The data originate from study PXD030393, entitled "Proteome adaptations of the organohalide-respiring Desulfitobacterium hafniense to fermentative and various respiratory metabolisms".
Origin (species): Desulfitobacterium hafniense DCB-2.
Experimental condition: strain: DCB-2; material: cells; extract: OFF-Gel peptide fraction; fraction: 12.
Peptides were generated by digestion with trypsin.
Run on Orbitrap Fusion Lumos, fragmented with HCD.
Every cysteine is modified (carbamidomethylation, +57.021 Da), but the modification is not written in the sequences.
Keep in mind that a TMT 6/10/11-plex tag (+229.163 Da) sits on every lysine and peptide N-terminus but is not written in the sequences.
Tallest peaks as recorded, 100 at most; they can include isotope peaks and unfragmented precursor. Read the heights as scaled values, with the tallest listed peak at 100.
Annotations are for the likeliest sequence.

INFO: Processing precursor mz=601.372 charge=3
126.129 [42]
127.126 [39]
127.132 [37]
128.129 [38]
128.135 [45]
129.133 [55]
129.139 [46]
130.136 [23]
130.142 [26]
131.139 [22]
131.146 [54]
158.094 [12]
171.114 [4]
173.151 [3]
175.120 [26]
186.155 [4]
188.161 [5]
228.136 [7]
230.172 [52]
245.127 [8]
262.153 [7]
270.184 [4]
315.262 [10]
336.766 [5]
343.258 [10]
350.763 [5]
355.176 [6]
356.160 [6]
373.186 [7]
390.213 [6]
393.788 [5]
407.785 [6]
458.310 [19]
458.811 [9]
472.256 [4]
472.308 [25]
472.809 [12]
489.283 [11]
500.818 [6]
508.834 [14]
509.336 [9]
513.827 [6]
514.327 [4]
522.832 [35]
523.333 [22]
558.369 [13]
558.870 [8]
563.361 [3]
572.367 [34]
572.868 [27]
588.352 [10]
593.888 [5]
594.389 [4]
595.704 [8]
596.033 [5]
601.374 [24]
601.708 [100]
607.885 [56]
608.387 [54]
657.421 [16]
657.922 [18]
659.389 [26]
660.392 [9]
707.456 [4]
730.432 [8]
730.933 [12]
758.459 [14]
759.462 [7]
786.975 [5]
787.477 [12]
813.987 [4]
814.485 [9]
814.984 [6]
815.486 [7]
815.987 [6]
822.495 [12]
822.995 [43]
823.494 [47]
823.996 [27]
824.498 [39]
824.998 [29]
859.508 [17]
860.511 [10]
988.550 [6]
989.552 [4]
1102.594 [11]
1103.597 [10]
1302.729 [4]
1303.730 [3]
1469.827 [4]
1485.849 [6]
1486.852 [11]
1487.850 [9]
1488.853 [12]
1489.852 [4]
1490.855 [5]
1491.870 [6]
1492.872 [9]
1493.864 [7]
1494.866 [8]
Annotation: 126.129: reporter, 127.126: reporter, 127.132: reporter, 128.129: reporter, 128.135: reporter, 129.133: reporter, 129.139: reporter, 130.136: reporter, 130.142: reporter, 131.139: reporter, 131.146: reporter, 158.094: y1-NH3+, 171.114: internal VA, 175.120: y1+, 228.136: internal VQ, 230.172: tag ion, 245.127: y2-NH3+, 262.153: y2+, 270.184: internal VAV, 315.262: a1+, 343.258: b1+, 350.763: b2++, 373.186: y3-NH3+, 390.213: y3+, 407.785: b3++, 472.256: y4-NH3+, 472.308: b4++, 472.809: b4++ 13C, 489.283: y4+, 513.827: b5-H2O++, 514.327: b5-H2O++ 13C, 522.832: b5++, 523.333: b5++ 13C, 563.361: b6-H2O++, 572.367: b6++, 572.868: b6++ 13C, 588.352: y5+, 595.704: parent-NH3+++, 601.374: parent+++, 607.885: b7++, 608.387: b7++ 13C, 657.421: b8++, 657.922: b8++ 13C, 659.389: y6+, 660.392: y6+ 13C, 730.432: y11++, 730.933: y11++ 13C, 758.459: y7+, 759.462: y7+ 13C, 859.508: y8+, 860.511: y8+ 13C, 988.550: y9+, 989.552: y9+ 13C, 1102.594: y10+, 1103.597: y10+ 13C
Call: LKNETVAVVQSR [0.99]
Modifications: only the fixed ones
Molecular formula: C73[13C]8H142N20[15N]2O23
Intensity explained: 66%
Backbone bonds with an ion: 11 of 11
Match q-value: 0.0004
Measured neutral mass: 1801.094 Da
Residues the ladder does not order: none